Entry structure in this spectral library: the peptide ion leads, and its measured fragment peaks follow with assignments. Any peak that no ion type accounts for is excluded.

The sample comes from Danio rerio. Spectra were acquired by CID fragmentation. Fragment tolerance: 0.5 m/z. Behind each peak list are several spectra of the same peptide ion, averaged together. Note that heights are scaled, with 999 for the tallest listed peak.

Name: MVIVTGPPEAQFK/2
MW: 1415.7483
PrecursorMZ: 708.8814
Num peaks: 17
344.20 162 b3+
526.40 194 b5-H2O+
544.40 273 b5+
583.40 296 b6-H2O+
594.00 183 y11++
601.40 442 b6+
602.40 157 b6+ 13C
698.40 198 b7+
700.00 303 parent-H2O++
816.60 999 y7+
817.60 445 y7+ 13C
873.60 966 y8+
874.60 509 y8+ 13C
974.60 639 y9+
975.60 305 y9+ 13C
1073.60 243 y10+
1074.60 198 y10+ 13C
Certainty: 98%

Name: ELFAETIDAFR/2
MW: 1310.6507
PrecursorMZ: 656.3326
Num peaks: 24
322.20 279 y2+
372.20 359 b3-H2O+
393.20 260 y3+
443.20 230 b4-H2O+
508.40 876 y4+
509.40 238 y4+ 13C
535.40 157 y9++
572.40 244 b5-H2O+
590.40 149 b5+
621.40 525 y5+
622.40 207 y5+ 13C
647.40 544 parent-H2O++
673.40 227 b6-H2O+
722.40 999 y6+
723.40 427 y6+ 13C
786.40 222 b7-H2O+
833.40 160 y7-H2O+
851.60 493 y7+
852.60 186 y7+ 13C
922.60 377 y8+
923.60 171 y8+ 13C
972.60 167 b9-H2O+
1069.60 300 y9+
1070.60 147 y9+ 13C
Certainty: 99%